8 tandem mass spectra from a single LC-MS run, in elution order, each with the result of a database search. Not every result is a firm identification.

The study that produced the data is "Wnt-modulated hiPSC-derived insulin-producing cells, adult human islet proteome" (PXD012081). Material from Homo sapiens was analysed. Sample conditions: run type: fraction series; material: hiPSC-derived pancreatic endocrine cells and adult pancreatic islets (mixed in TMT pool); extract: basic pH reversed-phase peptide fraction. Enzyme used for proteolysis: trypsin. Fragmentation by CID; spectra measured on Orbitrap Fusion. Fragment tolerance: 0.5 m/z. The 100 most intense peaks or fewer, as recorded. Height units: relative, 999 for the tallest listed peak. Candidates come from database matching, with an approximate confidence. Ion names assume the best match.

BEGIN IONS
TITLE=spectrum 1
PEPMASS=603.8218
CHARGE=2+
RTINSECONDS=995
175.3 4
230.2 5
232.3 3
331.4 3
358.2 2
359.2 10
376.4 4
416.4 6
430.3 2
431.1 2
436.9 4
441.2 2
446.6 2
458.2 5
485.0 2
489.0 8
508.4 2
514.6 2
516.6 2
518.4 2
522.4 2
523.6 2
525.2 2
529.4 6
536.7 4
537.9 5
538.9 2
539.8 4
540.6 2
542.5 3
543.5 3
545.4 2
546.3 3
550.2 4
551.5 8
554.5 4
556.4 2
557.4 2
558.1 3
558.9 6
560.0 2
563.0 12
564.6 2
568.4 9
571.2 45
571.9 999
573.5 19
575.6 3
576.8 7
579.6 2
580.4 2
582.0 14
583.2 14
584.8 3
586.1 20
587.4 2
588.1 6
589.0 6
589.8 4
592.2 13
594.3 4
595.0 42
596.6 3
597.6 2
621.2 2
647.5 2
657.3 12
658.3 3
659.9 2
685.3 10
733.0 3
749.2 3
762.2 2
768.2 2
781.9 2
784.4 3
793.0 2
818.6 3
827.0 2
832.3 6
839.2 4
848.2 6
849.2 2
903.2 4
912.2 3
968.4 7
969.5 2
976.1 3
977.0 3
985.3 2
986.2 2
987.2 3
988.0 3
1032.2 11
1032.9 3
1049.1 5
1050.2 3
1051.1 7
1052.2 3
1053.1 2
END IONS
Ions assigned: b(3) at 586.1
Top hit: [TMT6plex]-EVQVM[Oxidation]AER
Probability correct: 90%
Bond coverage: 1 of 7; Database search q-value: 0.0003

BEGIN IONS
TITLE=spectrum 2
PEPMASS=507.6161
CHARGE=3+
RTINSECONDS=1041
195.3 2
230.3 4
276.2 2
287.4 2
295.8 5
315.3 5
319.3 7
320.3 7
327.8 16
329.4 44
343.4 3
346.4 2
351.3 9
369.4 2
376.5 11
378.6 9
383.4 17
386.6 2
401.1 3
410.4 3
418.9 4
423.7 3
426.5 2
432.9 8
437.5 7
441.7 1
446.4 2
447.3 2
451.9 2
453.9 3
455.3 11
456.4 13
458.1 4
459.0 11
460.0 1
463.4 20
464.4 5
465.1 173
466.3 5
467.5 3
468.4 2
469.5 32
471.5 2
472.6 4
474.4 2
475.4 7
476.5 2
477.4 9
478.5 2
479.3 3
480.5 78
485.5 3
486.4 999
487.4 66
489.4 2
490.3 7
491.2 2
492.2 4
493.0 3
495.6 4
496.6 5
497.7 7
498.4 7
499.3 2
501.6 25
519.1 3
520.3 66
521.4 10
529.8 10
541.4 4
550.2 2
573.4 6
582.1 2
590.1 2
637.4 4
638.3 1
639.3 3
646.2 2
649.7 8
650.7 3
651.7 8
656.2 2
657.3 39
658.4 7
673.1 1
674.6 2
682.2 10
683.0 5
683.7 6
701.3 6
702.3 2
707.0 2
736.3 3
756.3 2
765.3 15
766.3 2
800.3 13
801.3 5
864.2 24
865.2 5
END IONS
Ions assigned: y(3) at 520.3, y(4)²⁺ at 329.4, y(4) at 657.3, b(5) at 864.2, y(2) at 463.4, y(3) iso1 at 521.4, y(4) iso1 at 658.4, y(2) iso1 at 464.4, b(5) iso1 at 865.2
Top hit: [TMT6plex]-IM[Oxidation]M[Oxidation]QVHGSK[TMT6plex]
Probability correct: 90%
Bond coverage: 3 of 8; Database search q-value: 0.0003

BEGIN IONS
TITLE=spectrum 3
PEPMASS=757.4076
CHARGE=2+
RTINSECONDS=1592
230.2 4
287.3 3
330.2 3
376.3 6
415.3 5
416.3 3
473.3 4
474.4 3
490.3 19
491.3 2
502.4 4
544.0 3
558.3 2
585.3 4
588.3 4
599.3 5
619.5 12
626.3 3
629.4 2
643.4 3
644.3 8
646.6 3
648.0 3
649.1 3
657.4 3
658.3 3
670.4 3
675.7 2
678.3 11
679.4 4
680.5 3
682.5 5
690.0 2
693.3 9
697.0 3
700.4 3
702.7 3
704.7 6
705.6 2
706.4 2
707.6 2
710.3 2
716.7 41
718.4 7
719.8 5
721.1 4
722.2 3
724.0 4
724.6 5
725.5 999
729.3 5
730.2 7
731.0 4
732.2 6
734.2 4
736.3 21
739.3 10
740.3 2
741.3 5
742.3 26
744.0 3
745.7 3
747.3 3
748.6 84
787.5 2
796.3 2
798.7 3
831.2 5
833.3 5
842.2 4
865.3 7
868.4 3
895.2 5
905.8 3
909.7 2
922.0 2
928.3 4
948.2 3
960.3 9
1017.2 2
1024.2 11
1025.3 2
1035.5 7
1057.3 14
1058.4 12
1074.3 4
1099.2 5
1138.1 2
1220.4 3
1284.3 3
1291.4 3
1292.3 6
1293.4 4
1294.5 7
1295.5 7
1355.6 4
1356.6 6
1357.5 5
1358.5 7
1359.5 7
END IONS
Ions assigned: parent-H2O²⁺ at 748.6
Top hit: [TMT6plex]-GQSM[Oxidation]FVENK[TMT6plex]
Probability correct: 90%
Bond coverage: 0 of 8; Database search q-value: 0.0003

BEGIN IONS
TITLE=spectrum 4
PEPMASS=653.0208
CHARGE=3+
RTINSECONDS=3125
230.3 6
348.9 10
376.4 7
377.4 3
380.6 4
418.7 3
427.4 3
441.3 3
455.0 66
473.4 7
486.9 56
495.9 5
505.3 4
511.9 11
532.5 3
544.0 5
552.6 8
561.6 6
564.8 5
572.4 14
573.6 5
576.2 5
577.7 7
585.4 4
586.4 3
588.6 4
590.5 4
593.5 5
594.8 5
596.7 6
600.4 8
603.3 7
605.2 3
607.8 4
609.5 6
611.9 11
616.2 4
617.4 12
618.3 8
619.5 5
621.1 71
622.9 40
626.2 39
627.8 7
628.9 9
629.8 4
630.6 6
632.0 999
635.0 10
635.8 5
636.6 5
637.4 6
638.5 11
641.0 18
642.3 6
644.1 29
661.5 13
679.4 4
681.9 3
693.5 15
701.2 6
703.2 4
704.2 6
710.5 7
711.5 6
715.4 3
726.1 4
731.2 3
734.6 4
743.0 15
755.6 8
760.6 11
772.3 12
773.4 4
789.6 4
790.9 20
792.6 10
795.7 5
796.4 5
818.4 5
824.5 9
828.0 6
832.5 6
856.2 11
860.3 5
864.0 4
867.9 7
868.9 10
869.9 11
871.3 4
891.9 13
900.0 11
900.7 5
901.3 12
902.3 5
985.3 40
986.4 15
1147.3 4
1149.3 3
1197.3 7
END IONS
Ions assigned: b(7)²⁺ at 486.9, y(16)²⁺ at 790.9
Top hit: [TMT6plex]-M[Oxidation]AGVRPDNVAEVVAGAR
Probability correct: 90%
Bond coverage: 2 of 16; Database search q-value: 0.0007

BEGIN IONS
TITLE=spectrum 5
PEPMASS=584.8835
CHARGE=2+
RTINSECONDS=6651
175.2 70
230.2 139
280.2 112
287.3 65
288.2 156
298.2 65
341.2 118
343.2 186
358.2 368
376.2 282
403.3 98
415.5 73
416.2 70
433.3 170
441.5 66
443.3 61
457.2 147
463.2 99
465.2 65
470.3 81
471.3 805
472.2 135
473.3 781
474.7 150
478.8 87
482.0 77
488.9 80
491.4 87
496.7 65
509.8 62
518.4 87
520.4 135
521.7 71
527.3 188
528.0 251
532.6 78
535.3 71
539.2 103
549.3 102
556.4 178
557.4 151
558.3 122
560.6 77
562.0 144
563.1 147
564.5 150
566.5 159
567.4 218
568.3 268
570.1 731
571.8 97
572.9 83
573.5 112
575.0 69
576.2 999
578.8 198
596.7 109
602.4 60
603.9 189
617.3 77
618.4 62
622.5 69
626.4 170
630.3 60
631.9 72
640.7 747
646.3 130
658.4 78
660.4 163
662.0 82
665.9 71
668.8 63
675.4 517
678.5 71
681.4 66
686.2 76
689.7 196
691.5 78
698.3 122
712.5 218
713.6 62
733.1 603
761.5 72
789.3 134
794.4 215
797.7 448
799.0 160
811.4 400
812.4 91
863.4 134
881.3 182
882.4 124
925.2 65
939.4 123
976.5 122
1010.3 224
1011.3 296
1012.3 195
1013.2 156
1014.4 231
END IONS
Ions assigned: parent-H2O²⁺ at 576.2, b(3) at 471.3, y(7) at 811.4, b(2) at 358.2, b(6) at 794.4, b(7) at 881.3, y(2) at 288.2, b(3) iso1 at 472.2, y(6) at 698.3, y(7) iso1 at 812.4, y(1) at 175.2, b(1) at 287.3, a(3) at 443.3
Top hit: [TMT6plex]-GALLPLSIR
Probability correct: 99%
Bond coverage: 6 of 8; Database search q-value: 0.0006

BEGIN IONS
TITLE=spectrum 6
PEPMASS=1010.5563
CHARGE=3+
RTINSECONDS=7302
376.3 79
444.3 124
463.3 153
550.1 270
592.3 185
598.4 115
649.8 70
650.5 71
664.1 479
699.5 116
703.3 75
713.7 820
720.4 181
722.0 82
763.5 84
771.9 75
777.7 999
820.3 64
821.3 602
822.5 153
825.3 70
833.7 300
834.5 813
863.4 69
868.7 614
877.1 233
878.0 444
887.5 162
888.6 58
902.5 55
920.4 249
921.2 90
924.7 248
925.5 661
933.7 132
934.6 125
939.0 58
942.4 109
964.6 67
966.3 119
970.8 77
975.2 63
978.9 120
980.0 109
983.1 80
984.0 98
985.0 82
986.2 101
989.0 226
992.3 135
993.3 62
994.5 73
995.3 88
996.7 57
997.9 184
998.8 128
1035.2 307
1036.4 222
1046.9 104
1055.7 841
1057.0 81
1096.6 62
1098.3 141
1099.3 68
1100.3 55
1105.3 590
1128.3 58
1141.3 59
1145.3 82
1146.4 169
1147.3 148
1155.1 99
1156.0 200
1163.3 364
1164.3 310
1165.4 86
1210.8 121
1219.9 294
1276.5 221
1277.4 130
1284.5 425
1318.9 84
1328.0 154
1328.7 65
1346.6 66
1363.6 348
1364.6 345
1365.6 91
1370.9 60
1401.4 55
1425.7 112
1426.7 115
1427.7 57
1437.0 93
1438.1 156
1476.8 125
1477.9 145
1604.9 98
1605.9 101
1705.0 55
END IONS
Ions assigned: b(10)²⁺ at 777.7, b(15)²⁺ at 1055.7, b(9)²⁺ at 713.7, y(5) at 821.3, b(16)²⁺ at 1105.3, b(8)²⁺ at 664.1, b(12)²⁺ at 878.0, b(19)²⁺ at 1284.5, y(8) at 1163.3, y(10) at 1363.6, y(10) iso1 at 1364.6, y(8) iso1 at 1164.3, y(7) at 1035.2, b(11)²⁺ at 833.7, b(18)²⁺ at 1219.9, y(6) at 920.4, b(14)-H2O²⁺ at 989.0, y(7) iso1 at 1036.4, y(9) at 1276.5, b(17)²⁺ at 1156.0, y(3) at 592.3, b(14)²⁺ at 997.9, y(4) at 720.4, y(8)-NH3 or b(17)-H2O²⁺ at 1146.4, b(4) at 887.5, b(20)²⁺ at 1328.0, y(5) iso1 at 822.5, y(2) at 463.3, b(6) at 1098.3, y(9) iso1 at 1277.4, y(11) at 1476.8, b(4)²⁺ at 444.3, y(15)²⁺ or b(5)-H2O at 966.3, b(7)²⁺ at 598.4, b(9) iso1 at 1426.7, b(9) at 1425.7, y(1) at 376.3, y(4)-NH3 at 703.3, b(6) iso1 at 1099.3, y(10)-NH3 at 1346.6, b(4) iso1 at 888.6
Top hit: [TMT6plex]-GNK[TMT6plex]EPNPMVQLSIQDVTQESK[TMT6plex]
Probability correct: 99%
Bond coverage: 16 of 20; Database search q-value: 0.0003

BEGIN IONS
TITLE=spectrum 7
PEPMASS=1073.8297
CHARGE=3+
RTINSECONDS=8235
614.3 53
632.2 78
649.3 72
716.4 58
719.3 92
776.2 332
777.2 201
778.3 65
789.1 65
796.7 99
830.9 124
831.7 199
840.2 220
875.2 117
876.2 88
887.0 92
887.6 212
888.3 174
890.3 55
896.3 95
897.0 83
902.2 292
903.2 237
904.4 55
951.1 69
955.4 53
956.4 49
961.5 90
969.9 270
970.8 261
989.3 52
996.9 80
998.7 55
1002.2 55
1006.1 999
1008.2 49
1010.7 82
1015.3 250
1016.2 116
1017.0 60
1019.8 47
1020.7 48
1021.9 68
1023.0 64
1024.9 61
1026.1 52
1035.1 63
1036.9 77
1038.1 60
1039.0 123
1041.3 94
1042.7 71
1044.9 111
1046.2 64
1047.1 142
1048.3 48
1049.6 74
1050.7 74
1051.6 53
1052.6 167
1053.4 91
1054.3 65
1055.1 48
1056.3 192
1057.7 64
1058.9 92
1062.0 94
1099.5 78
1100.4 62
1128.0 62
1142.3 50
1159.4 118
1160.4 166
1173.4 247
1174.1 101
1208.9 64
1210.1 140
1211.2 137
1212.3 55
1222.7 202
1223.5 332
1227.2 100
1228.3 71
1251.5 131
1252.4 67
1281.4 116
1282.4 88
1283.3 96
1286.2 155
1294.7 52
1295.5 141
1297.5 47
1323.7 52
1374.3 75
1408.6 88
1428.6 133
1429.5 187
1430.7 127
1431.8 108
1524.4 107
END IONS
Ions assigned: y(8) at 776.2, b(6) at 902.2, b(15)²⁺ at 969.9, b(20)²⁺ at 1222.7, y(8) iso1 at 777.2, y(14) at 1428.6, y(22)²⁺ at 1159.4, y(9) at 875.2, y(13) at 1281.4, b(14)²⁺ at 896.3, b(17)-H2O²⁺ at 1062.0, y(7) at 719.3, y(13) iso1 at 1282.4, y(6) at 632.2, b(18)²⁺ at 1099.5, b(4) at 716.4, b(22)²⁺ at 1294.7
Top hit: [TMT6plex]-FSHDADPEVSYNSIFAMGM[Oxidation]VGSGTNNAR
Probability correct: 80%
Other contenders: [TMT6plex]-FSHDADPEVSYNSIFAM[Oxidation]GMVGSGTNNAR, 20%

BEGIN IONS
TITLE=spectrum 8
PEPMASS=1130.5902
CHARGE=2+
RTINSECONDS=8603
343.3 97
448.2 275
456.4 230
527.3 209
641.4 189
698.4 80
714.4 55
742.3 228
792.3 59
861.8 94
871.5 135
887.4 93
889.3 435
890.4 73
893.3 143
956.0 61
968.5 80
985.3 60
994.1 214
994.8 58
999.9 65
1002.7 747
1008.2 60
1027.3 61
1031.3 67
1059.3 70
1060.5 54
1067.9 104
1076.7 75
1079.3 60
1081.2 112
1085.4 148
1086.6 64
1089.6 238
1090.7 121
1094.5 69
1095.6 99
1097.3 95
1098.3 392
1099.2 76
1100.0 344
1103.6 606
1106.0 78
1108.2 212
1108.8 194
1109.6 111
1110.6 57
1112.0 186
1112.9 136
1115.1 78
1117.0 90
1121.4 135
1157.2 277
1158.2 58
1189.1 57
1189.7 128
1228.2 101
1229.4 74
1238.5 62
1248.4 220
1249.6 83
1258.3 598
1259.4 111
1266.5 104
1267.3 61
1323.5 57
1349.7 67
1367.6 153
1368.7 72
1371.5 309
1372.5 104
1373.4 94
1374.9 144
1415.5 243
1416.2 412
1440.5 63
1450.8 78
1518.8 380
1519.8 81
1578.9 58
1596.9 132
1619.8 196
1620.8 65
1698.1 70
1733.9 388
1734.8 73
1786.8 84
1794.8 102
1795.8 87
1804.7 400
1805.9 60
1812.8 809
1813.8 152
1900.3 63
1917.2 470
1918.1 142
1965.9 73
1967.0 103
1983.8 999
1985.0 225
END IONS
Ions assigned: b(14) at 1812.8, b(7) at 1002.7, b(8) at 1103.6, y(11) at 1258.3, b(6) at 889.3, y(16) at 1804.7, y(15) at 1733.9, y(13) at 1518.8, y(12) at 1371.5, y(10) at 1157.2, y(4) at 448.2, b(2) at 456.4, b(5) at 742.3, b(3) at 527.3, y(14) at 1619.8, b(4) at 641.4, b(10) at 1367.6, b(14) iso1 at 1813.8, b(8)-H2O at 1085.4, y(8) at 893.3, parent-H2O²⁺ at 1121.4, b(6)-H2O at 871.5, b(12) at 1596.9, y(11) iso1 at 1259.4, b(9) at 1266.5, y(12) iso1 at 1372.5, b(16)-H2O at 1967.0, b(14)-H2O at 1794.8, b(1) at 343.3, y(16)-H2O at 1786.8, y(13) iso1 at 1519.8, b(11)-H2O at 1450.8, b(6) iso1 at 890.4, y(15) iso1 at 1734.8, b(10) iso1 at 1368.7, b(10)-H2O at 1349.7, y(14) iso1 at 1620.8, b(9) iso1 at 1267.3, y(16) iso1 at 1805.9, y(7) at 792.3, y(10) iso1 at 1158.2, b(12)-H2O at 1578.9, a(5) at 714.4
Top hit: [TMT6plex]-ILANTFITYTTQTDGDTR
Probability correct: 99%
Bond coverage: 13 of 17; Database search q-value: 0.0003